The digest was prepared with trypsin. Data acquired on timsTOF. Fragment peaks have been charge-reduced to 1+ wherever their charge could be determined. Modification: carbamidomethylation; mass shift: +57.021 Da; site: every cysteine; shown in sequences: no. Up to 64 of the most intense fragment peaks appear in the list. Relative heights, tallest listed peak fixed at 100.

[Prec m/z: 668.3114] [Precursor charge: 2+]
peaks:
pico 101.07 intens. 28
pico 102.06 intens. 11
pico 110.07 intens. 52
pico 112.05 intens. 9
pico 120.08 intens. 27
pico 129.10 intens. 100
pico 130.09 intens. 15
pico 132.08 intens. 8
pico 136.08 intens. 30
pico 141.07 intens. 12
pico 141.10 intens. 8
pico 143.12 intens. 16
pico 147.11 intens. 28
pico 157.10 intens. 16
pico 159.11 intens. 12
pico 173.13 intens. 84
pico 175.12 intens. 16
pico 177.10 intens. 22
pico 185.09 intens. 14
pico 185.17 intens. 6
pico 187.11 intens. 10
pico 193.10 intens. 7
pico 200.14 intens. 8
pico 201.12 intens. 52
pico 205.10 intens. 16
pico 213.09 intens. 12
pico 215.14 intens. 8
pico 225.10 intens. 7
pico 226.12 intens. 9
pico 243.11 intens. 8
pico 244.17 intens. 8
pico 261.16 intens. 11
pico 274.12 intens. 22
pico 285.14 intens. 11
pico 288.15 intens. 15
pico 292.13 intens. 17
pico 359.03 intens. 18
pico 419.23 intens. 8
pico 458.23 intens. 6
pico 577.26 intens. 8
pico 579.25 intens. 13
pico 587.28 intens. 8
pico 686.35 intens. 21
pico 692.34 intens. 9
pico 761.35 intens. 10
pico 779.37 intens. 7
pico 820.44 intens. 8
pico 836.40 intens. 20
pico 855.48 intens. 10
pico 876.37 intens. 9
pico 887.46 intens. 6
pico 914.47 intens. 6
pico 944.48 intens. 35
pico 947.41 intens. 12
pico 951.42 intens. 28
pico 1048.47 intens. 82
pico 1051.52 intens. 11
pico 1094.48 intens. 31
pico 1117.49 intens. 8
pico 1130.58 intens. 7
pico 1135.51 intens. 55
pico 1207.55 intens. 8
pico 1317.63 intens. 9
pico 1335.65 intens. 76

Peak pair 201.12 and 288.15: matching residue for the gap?
Gap 87.03: serine (S), residue mass 87.03.

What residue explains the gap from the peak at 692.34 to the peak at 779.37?
The spacing comes out at 87.03. That corresponds to serine (S), residue mass 87.03.

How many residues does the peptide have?
It has 14 residues.

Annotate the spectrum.
m/z 129.10: y1-H2O
m/z 130.09: y1-NH3
m/z 147.11: y1
m/z 173.13: a2
m/z 187.11: y2-NH3
m/z 201.12: b2
m/z 261.16: y3
m/z 288.15: b3
m/z 419.23: y5
m/z 579.25: y6
m/z 692.34: y7
m/z 779.37: y8
m/z 836.40: y9
m/z 951.42: y10
m/z 1048.47: y11
m/z 1117.49: y12-H2O
m/z 1135.51: y12

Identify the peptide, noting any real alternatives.
TVSPDGSLCASGGK
Reliability: almost certain, 99%

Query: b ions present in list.
b2 and b3.

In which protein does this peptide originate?
Small ribosomal subunit protein RACK1 (Rack1, P68040), residues 199 to 212.

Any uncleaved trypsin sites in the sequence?
The peptide contains none.